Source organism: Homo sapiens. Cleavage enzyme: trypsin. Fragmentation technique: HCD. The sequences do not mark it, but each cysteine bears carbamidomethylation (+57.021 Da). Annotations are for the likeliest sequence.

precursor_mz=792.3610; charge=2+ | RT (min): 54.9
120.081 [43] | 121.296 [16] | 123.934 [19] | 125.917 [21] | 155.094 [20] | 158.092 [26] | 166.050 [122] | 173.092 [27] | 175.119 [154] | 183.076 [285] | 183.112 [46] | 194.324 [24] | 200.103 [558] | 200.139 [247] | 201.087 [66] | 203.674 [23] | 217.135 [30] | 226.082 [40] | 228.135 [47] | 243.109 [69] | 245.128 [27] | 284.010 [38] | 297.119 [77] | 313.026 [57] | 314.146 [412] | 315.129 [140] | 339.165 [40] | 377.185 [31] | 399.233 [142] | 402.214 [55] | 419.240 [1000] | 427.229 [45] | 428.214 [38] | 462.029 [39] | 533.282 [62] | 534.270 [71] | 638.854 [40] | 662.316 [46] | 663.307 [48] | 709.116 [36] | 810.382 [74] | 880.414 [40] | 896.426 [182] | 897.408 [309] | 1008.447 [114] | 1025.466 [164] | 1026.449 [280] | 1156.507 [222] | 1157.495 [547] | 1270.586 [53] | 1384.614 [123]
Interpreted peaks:
175.119 → y1
419.240 → y3
534.270 → y4
663.307 → y5
810.382 → y6
897.408 → y7
1026.449 → y8
1157.495 → y9
1270.586 → y10
1384.614 → y11
200.103 → b2
314.146 → b3
427.229 → b4
158.092 → y1-NH3
402.214 → y3-NH3
1008.447 → y8-H2O
183.076 → b2-NH3
297.119 → b3-NH3
399.233 → a4
200.139 → internal NI-CO
217.135 → internal PF-CO
228.135 → internal NI
243.109 → internal QN
245.128 → internal PF
120.081 → imm F
Interpretation: AQNIMESFEN[+0.9840]PFR (0.99)
Modifications: deamidation on N10; Explained intensity: 75%; Bond coverage: 10 of 12; Protein match: Exosome complex component 10 (EXOSC10, Q01780); Protein's organism: Homo sapiens